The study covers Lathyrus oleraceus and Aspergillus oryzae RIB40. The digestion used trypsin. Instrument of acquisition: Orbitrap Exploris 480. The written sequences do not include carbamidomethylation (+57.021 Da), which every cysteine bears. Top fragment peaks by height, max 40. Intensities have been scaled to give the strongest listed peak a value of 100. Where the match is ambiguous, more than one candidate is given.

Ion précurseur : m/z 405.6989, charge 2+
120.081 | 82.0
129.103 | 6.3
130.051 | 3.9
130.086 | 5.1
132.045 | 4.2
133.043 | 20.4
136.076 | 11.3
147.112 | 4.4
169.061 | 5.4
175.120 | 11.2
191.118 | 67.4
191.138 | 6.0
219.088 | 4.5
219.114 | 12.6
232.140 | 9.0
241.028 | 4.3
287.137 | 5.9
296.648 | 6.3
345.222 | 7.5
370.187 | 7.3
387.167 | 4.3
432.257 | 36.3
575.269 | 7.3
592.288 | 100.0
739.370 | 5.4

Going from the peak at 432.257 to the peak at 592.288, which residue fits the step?
The match is cysteine (C) with carbamidomethylation: gap 160.031, residue mass 160.031.

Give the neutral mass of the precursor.
It comes to 809.383 Da, via (m/z − 1.00728) × 2.

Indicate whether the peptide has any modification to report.
None.

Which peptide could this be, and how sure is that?
AFCSLGR
ID confidence: 99%

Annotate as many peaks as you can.
120.081 -> imm F | 133.043 -> imm C(cam) | 175.120 -> y1 | 191.118 -> a2 | 219.114 -> b2 | 232.140 -> y2 | 296.648 -> y5^2 | 345.222 -> y3 | 370.187 -> y6^2 | 432.257 -> y4 | 575.269 -> y5-17 | 592.288 -> y5 | 739.370 -> y6

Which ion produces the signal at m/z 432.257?
Ion y4 is the peak at m/z 432.257: the last 4 residues (SLGR), charge 1+.

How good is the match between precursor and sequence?
theoretical_mz=405.7000; error=-2.7 ppm.

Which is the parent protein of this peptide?
DNA, SC009 (AO090009000063, Q2UV35, Aspergillus oryzae), residues 152 to 158.

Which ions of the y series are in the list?
y1, y2, y3, y4, y5 and y6.